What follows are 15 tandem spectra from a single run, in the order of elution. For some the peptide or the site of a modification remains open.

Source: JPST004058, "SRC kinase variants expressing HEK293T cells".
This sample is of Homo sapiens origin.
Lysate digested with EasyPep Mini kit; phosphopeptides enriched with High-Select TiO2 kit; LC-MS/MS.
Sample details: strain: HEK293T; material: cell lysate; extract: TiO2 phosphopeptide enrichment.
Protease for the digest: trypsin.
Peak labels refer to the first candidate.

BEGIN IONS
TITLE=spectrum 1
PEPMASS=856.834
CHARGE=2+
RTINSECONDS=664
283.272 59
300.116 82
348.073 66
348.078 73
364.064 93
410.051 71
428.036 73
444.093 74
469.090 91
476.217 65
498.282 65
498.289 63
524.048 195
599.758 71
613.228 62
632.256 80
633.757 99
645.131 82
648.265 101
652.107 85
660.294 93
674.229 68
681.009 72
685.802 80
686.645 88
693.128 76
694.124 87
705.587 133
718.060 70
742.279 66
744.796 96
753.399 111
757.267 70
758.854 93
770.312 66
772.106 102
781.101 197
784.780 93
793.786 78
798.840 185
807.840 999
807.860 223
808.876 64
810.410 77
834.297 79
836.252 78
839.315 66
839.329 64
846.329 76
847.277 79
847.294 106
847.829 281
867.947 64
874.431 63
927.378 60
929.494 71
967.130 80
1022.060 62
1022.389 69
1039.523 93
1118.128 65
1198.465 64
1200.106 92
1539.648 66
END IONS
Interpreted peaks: y5 = 613.23 | y6 +E = 742.28 | y8 +GK = 927.38 | b4-H3PO4 = 476.22 | b11-H3PO4(2+) = 633.76 | b11-NH3(2+) = 674.23 | parent-H3PO4(2+) = 807.84 | parent-H2O(2+) = 847.83
Best candidate: RSYS[Phospho]PDGKES[Phospho]PSDK, 40%; or RSYS[Phospho]PDGKESPS[Phospho]DK, 20%; or RS[Phospho]YSPDGKES[Phospho]PSDK, 10%; or RSY[Phospho]SPDGKES[Phospho]PSDK, 5%
The peaks do not settle the modification site.

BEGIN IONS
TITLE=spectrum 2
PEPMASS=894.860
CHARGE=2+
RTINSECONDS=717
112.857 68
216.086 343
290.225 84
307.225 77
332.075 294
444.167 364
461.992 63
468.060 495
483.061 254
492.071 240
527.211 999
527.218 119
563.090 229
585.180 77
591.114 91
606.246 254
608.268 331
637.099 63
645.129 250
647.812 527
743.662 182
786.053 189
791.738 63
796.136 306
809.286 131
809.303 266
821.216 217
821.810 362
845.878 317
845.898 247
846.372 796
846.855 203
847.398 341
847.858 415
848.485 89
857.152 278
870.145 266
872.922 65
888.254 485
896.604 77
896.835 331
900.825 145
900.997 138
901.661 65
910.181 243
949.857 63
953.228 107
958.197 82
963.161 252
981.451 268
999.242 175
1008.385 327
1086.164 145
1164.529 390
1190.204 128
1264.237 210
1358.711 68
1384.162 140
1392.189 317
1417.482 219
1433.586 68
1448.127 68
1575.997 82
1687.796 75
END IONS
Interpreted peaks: y10 = 1164.53 | b5 = 444.17 | b8 +T[Phospho]PS = 809.29 | b13 = 1417.48 | b15(2+) +PK = 821.81 | b6-H3PO4 = 527.21 | parent-H3PO4(2+) = 845.88
Best candidate: AEDGAT[Phospho]PSPSNET[Phospho]PKK, 60%; or AEDGAT[Phospho]PSPS[Phospho]NETPKK, 15%; or AEDGAT[Phospho]PS[Phospho]PSNETPKK, 10%
The peaks do not settle the modification site.

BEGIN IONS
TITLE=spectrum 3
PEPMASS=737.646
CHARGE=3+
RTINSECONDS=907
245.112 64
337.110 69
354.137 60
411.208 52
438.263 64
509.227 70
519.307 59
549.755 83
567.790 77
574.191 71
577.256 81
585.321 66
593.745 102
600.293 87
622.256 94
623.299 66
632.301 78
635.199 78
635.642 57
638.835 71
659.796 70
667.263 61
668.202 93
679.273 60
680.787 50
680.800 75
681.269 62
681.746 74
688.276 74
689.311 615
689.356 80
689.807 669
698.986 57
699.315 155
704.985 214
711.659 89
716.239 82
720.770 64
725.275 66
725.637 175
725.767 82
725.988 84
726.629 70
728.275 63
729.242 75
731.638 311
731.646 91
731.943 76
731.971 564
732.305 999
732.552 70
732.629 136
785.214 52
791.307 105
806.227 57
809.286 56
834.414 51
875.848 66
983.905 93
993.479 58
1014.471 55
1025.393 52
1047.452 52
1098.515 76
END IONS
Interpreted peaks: y10 = 1098.52 | y10(2+) = 549.76 | b14(2+) = 791.31 | y2-NH3 = 245.11 | b4-H2O = 411.21 | b7-NH3 = 699.32 | b12-H2O(2+) = 681.27 | b12-NH3(2+) = 681.75 | b13-NH3(2+) = 725.28 | b19-H3PO4(2+) = 983.91 | parent-H3PO4(3+) = 704.99 | parent-H2O(3+) = 731.64 | parent-NH3(3+) = 731.97 | parent-NH3(3+) M+1 = 732.31
Best candidate: QRGSETGS[Phospho]ETHESDLAPSDK, 30%; or QRGS[Phospho]ETGSETHESDLAPSDK, 15%; or QRGSETGSET[Phospho]HESDLAPSDK, 10%
The peaks do not settle the modification site.

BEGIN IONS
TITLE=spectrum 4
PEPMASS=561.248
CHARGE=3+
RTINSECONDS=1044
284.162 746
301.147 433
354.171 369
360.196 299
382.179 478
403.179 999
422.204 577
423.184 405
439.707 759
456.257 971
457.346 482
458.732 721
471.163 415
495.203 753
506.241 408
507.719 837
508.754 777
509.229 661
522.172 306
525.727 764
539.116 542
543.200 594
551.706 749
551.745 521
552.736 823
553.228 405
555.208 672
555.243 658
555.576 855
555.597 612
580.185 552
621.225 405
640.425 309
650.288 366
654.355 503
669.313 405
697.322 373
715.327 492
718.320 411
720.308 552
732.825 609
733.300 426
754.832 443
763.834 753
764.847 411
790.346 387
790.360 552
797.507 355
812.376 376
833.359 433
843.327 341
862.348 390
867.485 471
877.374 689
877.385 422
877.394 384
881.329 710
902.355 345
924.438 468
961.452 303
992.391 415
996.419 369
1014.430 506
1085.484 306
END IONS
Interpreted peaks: y6 = 790.35 | y7 +S = 877.37 | y8 +H = 1014.43 | y8(2+) = 507.72 | b5 = 555.21 | b7(2+) +IH = 403.18 | b10(2+) +SAS = 525.73 | y8-H2O = 996.42 | y13-H2O(2+) = 763.83 | b6-H2O = 650.29 | parent-H2O(3+) = 555.24 | parent-H2O(3+) M+1 = 555.58
Best candidate: HTSDNIHSASLY[Phospho]TR, 90%

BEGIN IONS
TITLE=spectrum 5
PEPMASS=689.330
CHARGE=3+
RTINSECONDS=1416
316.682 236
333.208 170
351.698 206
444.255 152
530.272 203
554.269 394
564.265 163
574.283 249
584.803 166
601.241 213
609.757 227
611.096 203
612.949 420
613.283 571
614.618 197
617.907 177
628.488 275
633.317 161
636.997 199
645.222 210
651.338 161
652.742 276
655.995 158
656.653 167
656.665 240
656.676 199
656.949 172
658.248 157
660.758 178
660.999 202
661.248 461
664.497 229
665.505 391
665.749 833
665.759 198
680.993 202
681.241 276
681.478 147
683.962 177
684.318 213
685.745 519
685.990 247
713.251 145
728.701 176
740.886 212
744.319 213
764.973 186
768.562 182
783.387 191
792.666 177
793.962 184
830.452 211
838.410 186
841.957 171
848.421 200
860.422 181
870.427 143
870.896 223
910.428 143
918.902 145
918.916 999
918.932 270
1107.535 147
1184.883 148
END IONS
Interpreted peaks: y3 +SVK = 333.21 | y7 = 838.41 | y10 +PAT = 1107.54 | y10(2+) = 554.27 | y16(2+) = 918.92 | y16(3+) = 612.95 | b10(2+) = 564.27 | parent-H3PO4(3+) = 656.67 | y16(3+) M+1 = 613.28
Best candidate: TKPPRPDS[Phospho]PATT[Phospho]PNISVK, 65%; or TKPPRPDS[Phospho]PAT[Phospho]TPNISVK, 15%; or TKPPRPDS[Phospho]PATTPNIS[Phospho]VK, 5%
The peaks do not settle the modification site.

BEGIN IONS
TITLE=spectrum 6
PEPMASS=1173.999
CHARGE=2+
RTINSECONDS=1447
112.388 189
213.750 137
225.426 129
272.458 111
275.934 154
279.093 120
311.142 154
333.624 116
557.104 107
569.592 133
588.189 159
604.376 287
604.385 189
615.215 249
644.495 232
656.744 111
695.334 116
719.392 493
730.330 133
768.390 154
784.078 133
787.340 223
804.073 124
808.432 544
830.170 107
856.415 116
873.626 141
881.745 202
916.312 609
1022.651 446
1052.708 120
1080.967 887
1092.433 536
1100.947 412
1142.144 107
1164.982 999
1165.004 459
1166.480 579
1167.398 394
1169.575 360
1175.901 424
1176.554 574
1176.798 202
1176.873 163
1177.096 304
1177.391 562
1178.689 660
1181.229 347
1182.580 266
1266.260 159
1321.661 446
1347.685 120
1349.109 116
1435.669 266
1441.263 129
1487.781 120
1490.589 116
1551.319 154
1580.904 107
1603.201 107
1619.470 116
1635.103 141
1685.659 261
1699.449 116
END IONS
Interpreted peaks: y6 = 604.38 | y7 +D = 719.39 | y13 = 1321.66 | y14 +N = 1435.67 | b4 = 615.22 | b19(2+) = 1100.95 | b19-NH3(2+) = 1092.43 | parent-H2O(2+) = 1164.98
Best candidate: EY[Phospho]IEHC[Carbamidomethyl]NTPTTDSDSSIAVK, 90%

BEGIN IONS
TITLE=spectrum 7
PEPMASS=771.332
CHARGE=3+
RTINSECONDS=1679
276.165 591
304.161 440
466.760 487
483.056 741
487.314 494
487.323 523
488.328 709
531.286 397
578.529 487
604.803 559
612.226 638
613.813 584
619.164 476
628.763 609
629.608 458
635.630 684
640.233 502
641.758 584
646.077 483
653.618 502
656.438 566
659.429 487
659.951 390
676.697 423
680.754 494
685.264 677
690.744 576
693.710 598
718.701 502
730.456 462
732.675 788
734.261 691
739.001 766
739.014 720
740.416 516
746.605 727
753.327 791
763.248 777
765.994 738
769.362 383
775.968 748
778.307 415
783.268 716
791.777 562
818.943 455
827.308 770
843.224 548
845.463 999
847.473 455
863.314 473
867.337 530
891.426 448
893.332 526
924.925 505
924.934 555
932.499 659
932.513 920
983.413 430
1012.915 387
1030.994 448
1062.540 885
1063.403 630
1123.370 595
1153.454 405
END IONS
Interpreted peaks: y4 = 487.32 | y7 +AAT = 730.46 | y8 +D = 845.46 | y9 +S = 932.50 | y9(2+) = 466.76 | y10(2+) +E = 531.29 | y17(2+) = 983.41 | b12(2+) = 690.74 | b13(2+) +S = 734.26 | b14(2+) +D = 791.78 | b15(2+) +A = 827.31 | b14-NH3(2+) = 783.27
Best candidate: TGSTSSKEDDY[Phospho]ESDAATIVQK, 65%; or TGSTSS[Phospho]KEDDYESDAATIVQK, 5%; or TGSTS[Phospho]SKEDDYESDAATIVQK, 5%
The peaks do not settle the modification site.

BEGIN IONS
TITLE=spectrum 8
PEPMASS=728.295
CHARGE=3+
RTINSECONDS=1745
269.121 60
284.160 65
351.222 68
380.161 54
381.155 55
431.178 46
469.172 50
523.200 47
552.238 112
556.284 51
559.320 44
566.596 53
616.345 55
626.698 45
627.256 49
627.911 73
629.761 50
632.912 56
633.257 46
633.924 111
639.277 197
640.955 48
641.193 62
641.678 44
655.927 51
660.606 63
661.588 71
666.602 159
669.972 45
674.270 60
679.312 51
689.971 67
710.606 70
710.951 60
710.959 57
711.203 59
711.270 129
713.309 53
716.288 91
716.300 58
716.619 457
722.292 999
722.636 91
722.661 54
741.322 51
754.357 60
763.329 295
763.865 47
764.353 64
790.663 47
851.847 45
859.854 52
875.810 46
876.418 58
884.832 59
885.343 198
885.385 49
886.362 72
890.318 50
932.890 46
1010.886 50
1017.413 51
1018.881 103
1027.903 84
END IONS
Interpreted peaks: y6(2+) = 431.18 | y8(2+) +IE = 552.24 | y10(2+) +SS = 639.28 | y12(2+) +TF = 763.33 | y13(2+) +Y[Phospho] = 884.83 | y14(3+) +Q = 632.91 | y15(3+) +T = 666.60 | y16(2+) +G = 1027.90 | b16(2+) = 1018.88 | b3-H2O = 269.12 | b5-NH3 = 641.19 | b14-H2O(2+) = 859.85 | parent-H2O(3+) = 722.29
Best candidate: QGTQY[Phospho]TFSSIEREEY[Phospho]GK, 80%

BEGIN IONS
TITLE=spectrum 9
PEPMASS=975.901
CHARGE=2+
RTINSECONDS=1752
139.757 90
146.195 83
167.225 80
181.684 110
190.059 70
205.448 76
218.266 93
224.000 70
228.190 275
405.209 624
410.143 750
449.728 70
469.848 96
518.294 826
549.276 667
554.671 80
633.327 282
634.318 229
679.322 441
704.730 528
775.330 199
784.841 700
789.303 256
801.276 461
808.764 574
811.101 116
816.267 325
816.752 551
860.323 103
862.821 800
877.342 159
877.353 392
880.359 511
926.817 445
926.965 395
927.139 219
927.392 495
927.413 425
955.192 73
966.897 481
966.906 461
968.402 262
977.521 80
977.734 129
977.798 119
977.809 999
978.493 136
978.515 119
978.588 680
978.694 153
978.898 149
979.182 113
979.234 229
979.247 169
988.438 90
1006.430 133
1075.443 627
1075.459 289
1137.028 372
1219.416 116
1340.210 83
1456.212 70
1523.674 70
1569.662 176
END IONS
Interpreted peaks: y3 +TER = 405.21 | y4 +L = 518.29 | y5 +D = 633.33 | b5 = 634.32 | b6 +Y[Phospho] = 877.35 | b6-NH3 = 860.32 | b12-H3PO4(2+) = 775.33 | parent-H2O(2+) = 966.90
Best candidate: KVYENY[Phospho]PT[Phospho]YDLTER, 45%; or KVYENY[Phospho]PTY[Phospho]DLTER, 40%
The peaks do not settle the modification site.

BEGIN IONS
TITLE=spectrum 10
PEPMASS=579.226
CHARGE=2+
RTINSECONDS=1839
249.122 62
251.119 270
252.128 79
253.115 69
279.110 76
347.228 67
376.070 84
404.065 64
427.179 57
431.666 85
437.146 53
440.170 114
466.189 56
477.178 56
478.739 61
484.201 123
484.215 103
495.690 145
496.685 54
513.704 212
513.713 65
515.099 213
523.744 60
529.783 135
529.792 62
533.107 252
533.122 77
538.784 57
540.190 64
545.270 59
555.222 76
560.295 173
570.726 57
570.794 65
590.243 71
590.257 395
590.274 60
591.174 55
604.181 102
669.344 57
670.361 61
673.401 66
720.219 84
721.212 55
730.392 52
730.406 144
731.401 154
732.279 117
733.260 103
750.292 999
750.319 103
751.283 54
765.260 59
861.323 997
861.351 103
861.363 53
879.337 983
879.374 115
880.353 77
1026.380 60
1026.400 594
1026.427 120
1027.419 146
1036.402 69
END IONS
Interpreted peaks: y3 +LSK = 347.23 | y4 +Y[Phospho] = 590.26 | y5 +C[Carbamidomethyl] = 750.29 | y6 +E = 879.34 | y6(2+) = 440.17 | y7 +F = 1026.40 | y7(2+) = 513.70 | y5-H2O = 732.28 | y5-NH3 = 733.26 | y6-H2O = 861.32 | a2 = 251.12 | int(C[Carbamidomethyl]Y[Phospho]-CO) = 376.07 | int(C[Carbamidomethyl]Y[Phospho]) = 404.07 | int(FEC[Carbamidomethyl]) = 437.15 | int(EC[Carbamidomethyl]Y[Phospho]-H2O) = 515.10 | int(EC[Carbamidomethyl]Y[Phospho]) = 533.11 | int(C[Carbamidomethyl]Y[Phospho]LS) = 604.18
Best candidate: MFEC[Carbamidomethyl]Y[Phospho]LSK, 99%

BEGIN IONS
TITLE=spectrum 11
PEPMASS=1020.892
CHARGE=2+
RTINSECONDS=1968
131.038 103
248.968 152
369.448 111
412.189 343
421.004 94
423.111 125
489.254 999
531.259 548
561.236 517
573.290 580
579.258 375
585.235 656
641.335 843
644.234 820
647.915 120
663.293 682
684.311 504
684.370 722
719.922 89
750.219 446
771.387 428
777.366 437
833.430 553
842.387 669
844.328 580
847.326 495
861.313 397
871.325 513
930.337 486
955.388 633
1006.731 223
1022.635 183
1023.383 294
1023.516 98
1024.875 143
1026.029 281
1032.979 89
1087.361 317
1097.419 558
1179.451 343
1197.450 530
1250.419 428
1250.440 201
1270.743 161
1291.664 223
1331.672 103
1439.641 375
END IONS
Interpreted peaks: y4 = 585.24 | y5 +V = 684.31 | y6 +C[Carbamidomethyl] = 844.33 | y7 +Y[Phospho] = 1087.36 | y8 +Y = 1250.42 | y12(2+) = 861.31 | b6 = 663.29 | b9 +QYY[Phospho] = 1197.45 | b9-H2O = 1179.45
Best candidate: FTAVEDQYY[Phospho]C[Carbamidomethyl]VDC[Carbamidomethyl]YK, 95%; or FTAVEDQY[Phospho]YC[Carbamidomethyl]VDC[Carbamidomethyl]YK, 5%
The peaks do not settle the modification site.

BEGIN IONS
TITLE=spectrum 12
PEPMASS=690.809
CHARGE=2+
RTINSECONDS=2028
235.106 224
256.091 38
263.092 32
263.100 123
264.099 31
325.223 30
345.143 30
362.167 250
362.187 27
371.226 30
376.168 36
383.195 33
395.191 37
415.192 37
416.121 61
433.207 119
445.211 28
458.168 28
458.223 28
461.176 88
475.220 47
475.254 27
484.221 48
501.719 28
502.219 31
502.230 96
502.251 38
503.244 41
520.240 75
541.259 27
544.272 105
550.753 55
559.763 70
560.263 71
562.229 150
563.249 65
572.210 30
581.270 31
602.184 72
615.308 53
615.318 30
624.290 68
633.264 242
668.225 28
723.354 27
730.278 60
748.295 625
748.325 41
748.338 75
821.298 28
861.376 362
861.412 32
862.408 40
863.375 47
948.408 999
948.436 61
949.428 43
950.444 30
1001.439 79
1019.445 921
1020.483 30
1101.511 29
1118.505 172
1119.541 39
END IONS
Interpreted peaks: y3 +Y[Phospho]AK = 461.18 | y4 +T = 562.23 | y5 +A = 633.26 | y6 +D = 748.30 | y7 +I = 861.38 | y8 +S = 948.41 | y9 +A = 1019.45 | y10 +V = 1118.51 | y10(2+) = 559.76 | b2 +DF = 263.10 | b3 +V = 362.17 | b4 +A = 433.21 | b5 +S = 520.24 | b7 +ID = 748.34 | y6-H2O = 730.28 | y9-H2O = 1001.44 | y9-NH3(2+) = 501.72 | y10-H2O(2+) = 550.75 | y11-H2O(2+) = 624.29 | b4-H2O = 415.19 | b5-H2O = 502.23 | b6-H2O = 615.32 | a2 = 235.11 | int(VASI) = 371.23 | int(ATY[Phospho]) = 416.12 | y9-NH3(2+) M+1 = 502.22 | y10(2+) M+1 = 560.26
Best candidate: DFVASIDATY[Phospho]AK, 99%

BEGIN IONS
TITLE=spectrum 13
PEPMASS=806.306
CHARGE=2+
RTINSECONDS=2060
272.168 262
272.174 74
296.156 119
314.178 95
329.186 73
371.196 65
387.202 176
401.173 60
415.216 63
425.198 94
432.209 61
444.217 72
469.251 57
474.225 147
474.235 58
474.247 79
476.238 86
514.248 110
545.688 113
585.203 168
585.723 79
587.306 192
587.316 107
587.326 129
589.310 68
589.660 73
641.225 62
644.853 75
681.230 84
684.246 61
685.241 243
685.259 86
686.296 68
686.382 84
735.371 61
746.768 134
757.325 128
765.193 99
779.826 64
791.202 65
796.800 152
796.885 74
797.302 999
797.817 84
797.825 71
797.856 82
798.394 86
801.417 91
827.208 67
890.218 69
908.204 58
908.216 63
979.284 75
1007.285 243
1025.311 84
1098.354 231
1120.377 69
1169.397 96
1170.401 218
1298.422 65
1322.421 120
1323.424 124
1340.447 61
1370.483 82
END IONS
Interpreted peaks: y5 = 587.31 | y8(2+) +QTM = 474.23 | y10(2+) +S[Phospho]S[Phospho] = 641.23 | b8 = 1025.31 | b8-H2O = 1007.29 | parent-H3PO4(2+) = 757.33 | parent-H2O(2+) = 797.30
Best candidate: KDSS[Phospho]S[Phospho]QTMPVEDK, 35%; or KDS[Phospho]S[Phospho]SQTMPVEDK, 20%; or KDS[Phospho]SS[Phospho]QTMPVEDK, 20%; or KDSS[Phospho]SQT[Phospho]MPVEDK, 5%
The peaks do not settle the modification site.

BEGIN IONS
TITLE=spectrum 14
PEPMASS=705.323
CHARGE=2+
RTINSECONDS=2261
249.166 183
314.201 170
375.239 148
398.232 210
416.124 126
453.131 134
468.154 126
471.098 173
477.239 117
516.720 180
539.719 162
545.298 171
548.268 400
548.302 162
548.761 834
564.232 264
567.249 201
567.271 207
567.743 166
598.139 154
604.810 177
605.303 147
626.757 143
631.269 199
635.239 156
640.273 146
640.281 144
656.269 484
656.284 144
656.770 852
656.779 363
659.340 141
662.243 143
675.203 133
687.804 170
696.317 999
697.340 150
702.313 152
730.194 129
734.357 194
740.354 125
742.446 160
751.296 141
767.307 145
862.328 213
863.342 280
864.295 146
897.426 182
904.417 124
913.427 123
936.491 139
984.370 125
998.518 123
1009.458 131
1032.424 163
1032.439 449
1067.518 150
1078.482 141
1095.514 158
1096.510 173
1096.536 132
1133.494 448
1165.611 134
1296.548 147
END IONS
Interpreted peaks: y3 +LSR = 375.24 | y6 +EY[Phospho]D = 862.33 | y8 +GL = 1032.44 | y8(2+) = 516.72 | y9 +T = 1133.49 | y9(2+) = 567.25 | y10 +Y = 1296.55 | b5 = 548.30 | y10-NH3(2+) = 640.27 | b6-H2O = 659.34 | parent-H2O(2+) = 696.32
Best candidate: LYTGLEY[Phospho]DLSR, 99%

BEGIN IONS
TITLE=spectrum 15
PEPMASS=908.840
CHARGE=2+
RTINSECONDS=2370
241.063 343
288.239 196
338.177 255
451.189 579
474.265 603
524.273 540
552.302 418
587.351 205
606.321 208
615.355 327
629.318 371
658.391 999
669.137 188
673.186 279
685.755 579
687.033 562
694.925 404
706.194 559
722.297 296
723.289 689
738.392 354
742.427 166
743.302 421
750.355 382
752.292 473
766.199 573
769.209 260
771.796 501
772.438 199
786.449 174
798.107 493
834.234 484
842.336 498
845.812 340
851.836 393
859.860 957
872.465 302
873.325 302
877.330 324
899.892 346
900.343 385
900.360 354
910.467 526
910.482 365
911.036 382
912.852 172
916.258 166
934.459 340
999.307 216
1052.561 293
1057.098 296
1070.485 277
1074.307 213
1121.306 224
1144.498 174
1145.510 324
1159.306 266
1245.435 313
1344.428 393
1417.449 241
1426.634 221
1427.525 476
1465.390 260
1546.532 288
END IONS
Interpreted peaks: y4 = 474.27 | y5 +L = 587.35 | y6 +A = 658.39 | y7 +Q = 786.45 | y9 +Y[Phospho]D = 1144.50 | y14(2+) = 873.33 | b6 = 673.19 | b9 +Y[Phospho]DQ = 1159.31 | y12-H3PO4(2+) = 722.30 | b11-H3PO4 = 1245.44 | parent-H3PO4(2+) = 859.86 | parent-NH3(2+) = 900.34
Best candidate: AGFDS[Phospho]DY[Phospho]DQALADIR, 90%